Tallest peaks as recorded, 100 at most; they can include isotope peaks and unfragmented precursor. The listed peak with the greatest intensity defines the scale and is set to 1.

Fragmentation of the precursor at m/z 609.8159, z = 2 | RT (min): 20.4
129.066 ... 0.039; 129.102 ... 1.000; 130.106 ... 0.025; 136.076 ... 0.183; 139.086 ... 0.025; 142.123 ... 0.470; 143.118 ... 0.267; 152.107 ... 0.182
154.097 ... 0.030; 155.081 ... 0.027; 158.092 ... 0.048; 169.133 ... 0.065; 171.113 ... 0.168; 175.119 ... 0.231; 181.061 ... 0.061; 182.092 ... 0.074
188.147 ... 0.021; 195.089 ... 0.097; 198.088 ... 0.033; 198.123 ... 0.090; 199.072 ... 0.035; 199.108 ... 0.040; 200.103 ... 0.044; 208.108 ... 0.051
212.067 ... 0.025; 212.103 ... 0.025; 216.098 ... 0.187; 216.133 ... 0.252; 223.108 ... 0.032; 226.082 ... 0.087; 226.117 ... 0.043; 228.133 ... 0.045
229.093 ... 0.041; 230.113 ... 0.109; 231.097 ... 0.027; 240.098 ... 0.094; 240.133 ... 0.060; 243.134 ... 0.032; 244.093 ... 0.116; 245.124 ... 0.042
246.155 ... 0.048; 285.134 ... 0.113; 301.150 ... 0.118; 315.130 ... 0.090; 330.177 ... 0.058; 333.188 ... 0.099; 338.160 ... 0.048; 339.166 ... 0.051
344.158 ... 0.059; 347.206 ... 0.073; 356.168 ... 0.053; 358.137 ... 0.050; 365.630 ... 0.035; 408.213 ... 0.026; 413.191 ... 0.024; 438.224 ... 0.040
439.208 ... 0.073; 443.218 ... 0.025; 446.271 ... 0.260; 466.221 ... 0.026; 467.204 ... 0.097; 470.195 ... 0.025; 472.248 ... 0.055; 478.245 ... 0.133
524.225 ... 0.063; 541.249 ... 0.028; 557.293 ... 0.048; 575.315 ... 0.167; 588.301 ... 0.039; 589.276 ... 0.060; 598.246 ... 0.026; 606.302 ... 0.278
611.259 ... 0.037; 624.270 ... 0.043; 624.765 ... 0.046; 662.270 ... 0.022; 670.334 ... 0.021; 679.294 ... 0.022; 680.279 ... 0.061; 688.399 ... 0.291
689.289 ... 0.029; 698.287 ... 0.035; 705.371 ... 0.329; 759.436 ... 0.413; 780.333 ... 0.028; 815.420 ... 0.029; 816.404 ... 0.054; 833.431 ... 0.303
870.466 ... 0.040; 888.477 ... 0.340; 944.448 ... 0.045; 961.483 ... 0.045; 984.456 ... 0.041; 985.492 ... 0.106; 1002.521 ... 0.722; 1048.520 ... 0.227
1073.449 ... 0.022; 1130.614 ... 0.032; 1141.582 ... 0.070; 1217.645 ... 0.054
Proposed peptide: AVSQQVQMTAR
Confidence in the match: 0.99
PTMs: none
Chemical formula: C49H87N17O17S
Monoisotopic mass: 1217.6187 Da
Precursor error: -1.2 ppm
Intensity explained: 24%
Bonds covered: 9 of 10
Observed mass: 1217.617 Da
Stretches of unproven order: A1-V2
Labelled peaks:
  175.119 y1
  246.155 y2
  347.206 y3
  478.245 y4
  606.302 y5
  705.371 y6
  833.431 y7
  961.483 y8
  1048.520 y9
  171.113 b2
  158.092 y1-NH3
  330.177 y3-NH3
  589.276 y5-NH3
  815.420 y7-H2O
  816.404 y7-NH3
  408.213 y7-H2O++
  240.133 b3-H2O
  143.118 a2
  344.158 int SQQ
Probable co-eluting peptide: SKNEALEIASR, charge 2, m/z 609.33; its peaks: b2 216.133, y3 333.188, y4 446.271, y5 575.315, y6 688.399, y7 759.436, y8 888.477, y9 1002.521, y10 1130.614

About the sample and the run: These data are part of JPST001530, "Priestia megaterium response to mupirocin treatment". The sample was sourced from Priestia megaterium NBRC 15308 = ATCC 14581. Conditions of this sample: strain: NBRC 15308 (ATCC 14581). Protein digestion was performed with trypsin. The measurements were made on Q Exactive.